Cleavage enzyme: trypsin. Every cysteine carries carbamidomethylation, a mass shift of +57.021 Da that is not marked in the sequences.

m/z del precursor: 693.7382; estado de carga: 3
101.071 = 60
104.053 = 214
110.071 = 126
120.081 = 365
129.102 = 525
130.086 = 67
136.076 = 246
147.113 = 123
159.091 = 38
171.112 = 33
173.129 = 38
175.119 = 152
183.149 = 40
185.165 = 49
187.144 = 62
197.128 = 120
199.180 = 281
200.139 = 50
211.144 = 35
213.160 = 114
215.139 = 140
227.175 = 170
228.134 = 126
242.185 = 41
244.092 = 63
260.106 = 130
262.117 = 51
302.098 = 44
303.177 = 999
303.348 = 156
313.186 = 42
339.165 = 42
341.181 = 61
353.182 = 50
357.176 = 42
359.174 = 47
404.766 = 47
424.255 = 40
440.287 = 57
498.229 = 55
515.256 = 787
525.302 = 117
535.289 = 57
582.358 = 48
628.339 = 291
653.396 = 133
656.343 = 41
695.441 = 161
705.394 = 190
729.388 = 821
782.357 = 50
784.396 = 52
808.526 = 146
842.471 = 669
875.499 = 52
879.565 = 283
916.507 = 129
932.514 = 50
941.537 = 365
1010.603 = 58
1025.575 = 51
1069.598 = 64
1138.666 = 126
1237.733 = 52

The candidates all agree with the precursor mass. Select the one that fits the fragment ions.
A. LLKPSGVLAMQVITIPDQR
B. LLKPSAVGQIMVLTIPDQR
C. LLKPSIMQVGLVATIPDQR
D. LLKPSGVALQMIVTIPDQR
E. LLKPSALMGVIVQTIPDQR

(A)
Matched fragment ions of the b and y series: 17 for A, 10 for B, 8 for C, 11 for D and 8 for E.

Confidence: 99%
Identified fragments:
101.071	immonium Q
104.053	immonium M
175.119	y1
183.149	int IP-CO
185.165	int VL-CO
187.144	int IT-CO
197.128	int IT-H2O
199.180	a2
200.139	int QV-CO
211.144	int IP
213.160	int VL
215.139	int IT
227.175	b2
228.134	int QV
242.185	int LK
244.092	int DQ
260.106	int MQ
303.177	y2
313.186	int KPS
341.181	int PSGV
359.174	int MQV
404.766	b8++
440.287	b9++
498.229	y4-NH3
515.256	y4
525.302	int PSGVLA
628.339	y5
695.441	b7
729.388	y6
808.526	b8
842.471	y7
879.565	b9
941.537	y8
1010.603	b10
1069.598	y9
1138.666	b11
1237.733	b12